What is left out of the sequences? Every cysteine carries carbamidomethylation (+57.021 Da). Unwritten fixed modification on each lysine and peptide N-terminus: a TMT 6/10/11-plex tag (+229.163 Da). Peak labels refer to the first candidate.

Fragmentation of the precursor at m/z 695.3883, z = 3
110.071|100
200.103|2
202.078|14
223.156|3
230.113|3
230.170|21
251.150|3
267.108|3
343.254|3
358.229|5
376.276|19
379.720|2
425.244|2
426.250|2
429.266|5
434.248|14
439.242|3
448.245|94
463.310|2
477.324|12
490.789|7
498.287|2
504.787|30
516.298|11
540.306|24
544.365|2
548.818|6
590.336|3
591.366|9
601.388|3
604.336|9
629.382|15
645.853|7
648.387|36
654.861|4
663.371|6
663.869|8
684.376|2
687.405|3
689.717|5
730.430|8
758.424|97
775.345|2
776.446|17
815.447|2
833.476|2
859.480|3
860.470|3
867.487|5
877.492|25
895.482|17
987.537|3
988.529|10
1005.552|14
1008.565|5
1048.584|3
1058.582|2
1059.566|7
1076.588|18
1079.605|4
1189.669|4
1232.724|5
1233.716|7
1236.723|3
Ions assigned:
110.07 → Imm-H
758.42 → b5
448.25 → b6²⁺
648.39 → y4
504.79 → b7²⁺
877.49 → y6
540.31 → b8²⁺
230.17 → tag ion
376.28 → y1
1076.59 → y8
776.45 → y5
895.48 → b6
629.38 → b4
1005.55 → y7
477.32 → y2
516.30 → b3
988.53 → y7-NH3
591.37 → y3
604.34 → b9²⁺
663.87 → y10²⁺
730.43 → a5
645.85 → b10-H2O²⁺
1059.57 → y8-NH3
1008.57 → b7
689.72 → parent-NH3³⁺
358.23 → b1
429.27 → b2
867.49 → a6
1189.67 → y9
1079.61 → b8
654.86 → b10²⁺
251.15 → internal HL
267.11 → internal EH
601.39 → a4
859.48 → y6-H2O
223.16 → internal HL-CO
230.11 → internal QT
987.54 → y7-H2O
860.47 → y6-NH3
379.72 → y5-H2O²⁺
498.29 → b3-H2O
1058.58 → y8-H2O
200.10 → internal AQ
Candidates: {"QASLEHLAQTQGNTK": "99%"}
Modifications: only the fixed ones | Formula: C83[13C]8H152N24[15N]2O29 | Precursor mass error: +0.1 ppm | Explained intensity: 88% | Bond coverage: 14 of 14 | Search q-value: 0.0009 | Precursor neutral mass: 2083.143 Da | Peptide ends: one end was not made by the enzyme | Order not shown by the fragments: none

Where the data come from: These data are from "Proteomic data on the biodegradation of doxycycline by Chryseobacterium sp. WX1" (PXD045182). This sample is of Chryseobacterium sp. P567 origin. Conditions of this sample: strain: WX1; material: cells; time: 24 h; medium: doxycycline degradation medium. Enzyme: trypsin. The mass spectrometer used was Orbitrap Exploris 480, with HCD as the fragmentation method.